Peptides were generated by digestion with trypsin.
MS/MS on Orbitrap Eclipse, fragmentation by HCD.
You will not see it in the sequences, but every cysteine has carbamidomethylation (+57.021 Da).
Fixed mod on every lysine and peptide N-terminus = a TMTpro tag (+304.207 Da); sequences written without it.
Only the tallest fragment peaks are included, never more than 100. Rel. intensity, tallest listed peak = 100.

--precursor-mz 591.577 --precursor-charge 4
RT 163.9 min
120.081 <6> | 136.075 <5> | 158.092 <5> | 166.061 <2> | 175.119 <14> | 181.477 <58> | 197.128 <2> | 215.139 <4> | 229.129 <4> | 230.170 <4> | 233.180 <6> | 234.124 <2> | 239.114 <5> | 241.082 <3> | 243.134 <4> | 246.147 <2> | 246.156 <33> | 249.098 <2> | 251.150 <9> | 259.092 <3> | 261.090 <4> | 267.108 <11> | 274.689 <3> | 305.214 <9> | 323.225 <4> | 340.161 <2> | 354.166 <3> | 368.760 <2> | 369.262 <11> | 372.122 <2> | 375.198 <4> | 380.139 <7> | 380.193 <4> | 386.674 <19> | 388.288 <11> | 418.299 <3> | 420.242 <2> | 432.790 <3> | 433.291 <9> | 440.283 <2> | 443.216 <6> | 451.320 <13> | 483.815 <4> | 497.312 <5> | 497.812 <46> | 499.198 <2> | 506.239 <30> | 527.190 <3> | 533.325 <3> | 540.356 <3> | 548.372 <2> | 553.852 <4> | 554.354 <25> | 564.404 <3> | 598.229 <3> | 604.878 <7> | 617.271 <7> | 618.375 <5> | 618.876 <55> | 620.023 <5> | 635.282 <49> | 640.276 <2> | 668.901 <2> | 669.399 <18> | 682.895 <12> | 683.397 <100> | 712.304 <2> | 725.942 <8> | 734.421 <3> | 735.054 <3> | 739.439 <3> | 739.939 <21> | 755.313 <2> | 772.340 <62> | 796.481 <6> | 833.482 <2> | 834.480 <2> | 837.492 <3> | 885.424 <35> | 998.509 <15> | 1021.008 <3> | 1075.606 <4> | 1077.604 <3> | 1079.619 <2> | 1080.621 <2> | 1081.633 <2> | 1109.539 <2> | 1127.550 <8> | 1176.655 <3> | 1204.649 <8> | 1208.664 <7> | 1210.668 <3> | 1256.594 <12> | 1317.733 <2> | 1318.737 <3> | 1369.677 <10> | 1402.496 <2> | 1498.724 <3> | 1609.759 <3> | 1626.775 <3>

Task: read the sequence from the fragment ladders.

Precursor m/z = 591.577, charge = 4+, neutral mass = 2362.279 Da.

y ions, from the C-terminus, starting at water plus a proton (19.018):
y1 175.119: +156.101 = R
y2 246.156: +71.037 = A
y3 375.198: +129.042 = E
y4 506.239: +131.041 = M
y5 635.282: +129.043 = E
y6 772.340: +137.058 = H
y7 885.424: +113.084 = L/I
y8 998.509: +113.085 = L/I
y9 1127.550: +129.041 = E
y10 1256.594: +129.044 = E
y11 1369.677: +113.083 = L/I
y12 1498.724: +129.047 = E
y13 1626.775: +128.051 = Q
Spacing between the final y ion and MH+: 736.51 = K(+304.21) with the terminal +304.21

The peptide that matches is KQELEEILHEMEAR, with a calculated mass of 2362.281 Da. The masses do not tell L from I, so that choice is not read from the ladders.

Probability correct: 0.99
Annotation:
ion	m/z
y1-NH3	158.092
y1	175.119
EL-CO internal	215.139
y2-NH3	229.129
HE-CO internal	239.114
EE-H2O internal	241.082
EL internal	243.134
y2	246.156
HE-H2O internal	249.098
LH internal	251.150
EE internal	259.092
EM internal	261.090
HE internal	267.108
tag ion	305.214
b1^2	369.262
y3	375.198
LHE internal	380.193
y6^2	386.674
b2^2	433.291
y7^2	443.216
b3^2	497.812
y4	506.239
HEME internal	527.190
b4^2	554.354
y5-H2O	617.271
b5^2	618.876
b10^3	620.023
y5	635.282
b6^2	683.397
b7^2	739.939
y6-NH3	755.313
y6	772.340
b8^2	796.481
y7	885.424
y8	998.509
y9-H2O	1109.539
y9	1127.550
y10	1256.594
y11	1369.677
y12	1498.724
y13-NH3	1609.759
y13	1626.775